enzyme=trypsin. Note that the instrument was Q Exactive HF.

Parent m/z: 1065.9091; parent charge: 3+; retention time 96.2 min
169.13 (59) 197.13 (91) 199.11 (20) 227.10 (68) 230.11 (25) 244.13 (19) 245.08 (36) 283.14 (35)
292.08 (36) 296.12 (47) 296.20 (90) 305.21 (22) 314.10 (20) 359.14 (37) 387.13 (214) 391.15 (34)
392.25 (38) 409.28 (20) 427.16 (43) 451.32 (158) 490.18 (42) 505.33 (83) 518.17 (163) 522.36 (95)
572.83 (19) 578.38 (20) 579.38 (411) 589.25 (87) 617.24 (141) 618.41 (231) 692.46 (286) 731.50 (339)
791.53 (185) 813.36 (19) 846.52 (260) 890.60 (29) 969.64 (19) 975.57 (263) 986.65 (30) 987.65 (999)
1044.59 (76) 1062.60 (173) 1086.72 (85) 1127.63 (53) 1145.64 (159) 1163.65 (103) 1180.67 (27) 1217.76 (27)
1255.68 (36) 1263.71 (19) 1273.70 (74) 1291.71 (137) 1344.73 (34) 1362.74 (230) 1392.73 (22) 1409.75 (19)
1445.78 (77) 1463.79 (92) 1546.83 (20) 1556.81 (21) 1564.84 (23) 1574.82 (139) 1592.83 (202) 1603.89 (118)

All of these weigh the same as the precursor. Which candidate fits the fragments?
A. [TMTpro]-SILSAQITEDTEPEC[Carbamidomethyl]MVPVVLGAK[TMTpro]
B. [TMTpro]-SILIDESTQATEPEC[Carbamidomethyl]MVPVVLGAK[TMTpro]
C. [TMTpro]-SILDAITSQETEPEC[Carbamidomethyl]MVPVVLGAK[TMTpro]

Answer: B ([TMTpro]-SILIDESTQATEPEC[Carbamidomethyl]MVPVVLGAK[TMTpro]). How many b and y ions match? 16 for A, 22 for B and 16 for C.

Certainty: 99%
Interpreted peaks: 169.13 is internal VP-CO, 197.13 is internal VP, 199.11 is internal EP-CO, 227.10 is internal EP, 230.11 is internal TQ, 245.08 is internal DE, 292.08 is internal C[Carbamidomethyl]M, 296.20 is internal VPV, 305.21 is whole tag, 387.13 is internal PEC[Carbamidomethyl], 391.15 is internal C[Carbamidomethyl]MV, 392.25 is b1, 409.28 is internal PVVL, 451.32 is y1, 505.33 is b2, 518.17 is internal PEC[Carbamidomethyl]M, 522.36 is y2, 579.38 is y3, 617.24 is internal PEC[Carbamidomethyl]MV, 618.41 is b3, 692.46 is y4, 731.50 is b4, 791.53 is y5, 846.52 is b5, 890.60 is y6, 975.57 is b6, 987.65 is y7, 1044.59 is b7-H2O, 1062.60 is b7, 1086.72 is y8, 1145.64 is b8-H2O, 1163.65 is b8, 1217.76 is y9, 1263.71 is a9, 1273.70 is b9-H2O, 1291.71 is b9, 1344.73 is b10-H2O, 1362.74 is b10, 1445.78 is b11-H2O, 1463.79 is b11, 1564.84 is a12, 1574.82 is b12-H2O, 1592.83 is b12, 1603.89 is y12